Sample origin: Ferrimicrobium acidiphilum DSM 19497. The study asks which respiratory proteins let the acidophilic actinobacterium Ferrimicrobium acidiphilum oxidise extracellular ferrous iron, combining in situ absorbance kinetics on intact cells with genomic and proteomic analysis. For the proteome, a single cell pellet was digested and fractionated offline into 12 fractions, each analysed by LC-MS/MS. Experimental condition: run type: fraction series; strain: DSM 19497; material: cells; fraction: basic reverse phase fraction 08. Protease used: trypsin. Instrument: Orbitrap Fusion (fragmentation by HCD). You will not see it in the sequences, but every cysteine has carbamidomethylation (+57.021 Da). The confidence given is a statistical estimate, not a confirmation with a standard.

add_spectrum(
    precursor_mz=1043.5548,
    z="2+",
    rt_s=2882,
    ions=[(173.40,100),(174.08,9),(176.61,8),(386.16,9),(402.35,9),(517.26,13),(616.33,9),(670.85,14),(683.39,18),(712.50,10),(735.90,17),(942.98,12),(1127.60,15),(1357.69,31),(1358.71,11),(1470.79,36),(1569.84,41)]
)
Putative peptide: VRQDAITTEITEIVGGAEAL [0.90]
Mods: none
Molecular formula: C89H152N24O33
Calculated monoisotopic mass: 2085.0954 Da
Error: -0.2 ppm
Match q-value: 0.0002
Protein match: ATP synthase gamma chain (atpG, A0A0D8FW94)
Observed mass: 2085.095 Da
Peptide ends: one end was not made by the enzyme
Order not fixed by the main ion series: V1-I6, T7-I10, T11-E12, G15-L20
Identified fragments: 517.26 y_6 | 616.33 y_7 +V | 683.39 b_6 | 1127.60 b_10 | 1357.69 b_12 +TE | 1470.79 b_13 +I | 735.90 b_13++ | 1569.84 b_14 +V | 670.85 b_12-NH3++